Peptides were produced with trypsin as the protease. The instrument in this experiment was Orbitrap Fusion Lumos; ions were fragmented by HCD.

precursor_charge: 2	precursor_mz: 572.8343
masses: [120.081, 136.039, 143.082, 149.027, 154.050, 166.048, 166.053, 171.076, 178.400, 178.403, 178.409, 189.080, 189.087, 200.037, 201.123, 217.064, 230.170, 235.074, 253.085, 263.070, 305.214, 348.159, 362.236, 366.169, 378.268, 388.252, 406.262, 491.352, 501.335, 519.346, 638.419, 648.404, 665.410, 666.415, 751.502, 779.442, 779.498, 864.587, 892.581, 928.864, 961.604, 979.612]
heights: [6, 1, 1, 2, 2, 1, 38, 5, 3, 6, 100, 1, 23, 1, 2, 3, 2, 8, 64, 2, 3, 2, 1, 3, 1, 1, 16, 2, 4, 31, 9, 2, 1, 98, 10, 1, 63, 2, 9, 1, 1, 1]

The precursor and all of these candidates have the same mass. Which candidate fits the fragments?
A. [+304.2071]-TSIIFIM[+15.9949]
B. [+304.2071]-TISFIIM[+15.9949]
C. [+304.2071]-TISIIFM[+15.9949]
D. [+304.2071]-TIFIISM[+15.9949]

Pick D, [+304.2071]-TIFIISM[+15.9949].

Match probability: 99%
Fragment ions: 120.081 = imm(F), 166.053 = y1, 189.087 = y2-64, 201.123 = IS internal, 235.074 = y2-18, 253.085 = y2, 305.214 = whole tag, 348.159 = y3-18, 366.169 = y3, 378.268 = a1, 406.262 = b1, 491.352 = a2, 501.335 = b2-18, 519.346 = b2, 638.419 = a3, 648.404 = b3-18, 666.415 = b3, 751.502 = a4, 779.498 = b4, 864.587 = a5, 892.581 = b5, 961.604 = b6-18, 979.612 = b6